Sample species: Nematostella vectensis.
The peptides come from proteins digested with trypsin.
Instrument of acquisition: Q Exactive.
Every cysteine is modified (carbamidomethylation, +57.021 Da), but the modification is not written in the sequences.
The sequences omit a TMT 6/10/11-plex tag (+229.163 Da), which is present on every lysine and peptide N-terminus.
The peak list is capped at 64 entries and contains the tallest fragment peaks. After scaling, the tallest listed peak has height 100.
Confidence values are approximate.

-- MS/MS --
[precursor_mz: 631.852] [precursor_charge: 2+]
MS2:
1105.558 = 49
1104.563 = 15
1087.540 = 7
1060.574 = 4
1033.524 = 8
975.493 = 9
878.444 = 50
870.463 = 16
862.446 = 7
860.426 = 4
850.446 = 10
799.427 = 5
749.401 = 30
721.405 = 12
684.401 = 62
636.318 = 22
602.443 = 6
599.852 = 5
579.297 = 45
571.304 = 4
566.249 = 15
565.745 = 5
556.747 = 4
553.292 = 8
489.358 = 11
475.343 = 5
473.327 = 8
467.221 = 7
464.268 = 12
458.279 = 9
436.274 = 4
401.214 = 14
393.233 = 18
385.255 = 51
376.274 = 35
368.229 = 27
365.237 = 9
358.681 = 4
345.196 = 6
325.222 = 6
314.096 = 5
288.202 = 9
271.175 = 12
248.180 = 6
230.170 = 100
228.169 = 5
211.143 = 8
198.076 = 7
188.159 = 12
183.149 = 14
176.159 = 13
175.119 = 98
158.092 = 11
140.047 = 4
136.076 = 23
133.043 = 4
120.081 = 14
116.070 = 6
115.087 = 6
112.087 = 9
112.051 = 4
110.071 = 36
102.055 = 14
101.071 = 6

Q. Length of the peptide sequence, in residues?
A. Length: 9 residues.

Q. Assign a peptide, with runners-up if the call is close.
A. YADGLEPLR
Confidence: 0.99

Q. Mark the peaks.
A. 102.055: immonium E, 112.087: immonium R-17, 136.076: immonium Y, 158.092: y1-17, 175.119: y1, 183.149: internal PL-28, 211.143: internal PL, 230.170: tag ion, 271.175: y2-17, 288.202: y2, 365.237: a1, 368.229: y3-17, 385.255: y3, 393.233: b1, 436.274: a2, 464.268: b2, 579.297: b3, 636.318: b4, 684.401: y6, 721.405: a5, 749.401: b5, 799.427: y7, 850.446: a6, 860.426: b6-18, 870.463: y8, 878.444: b6, 975.493: b7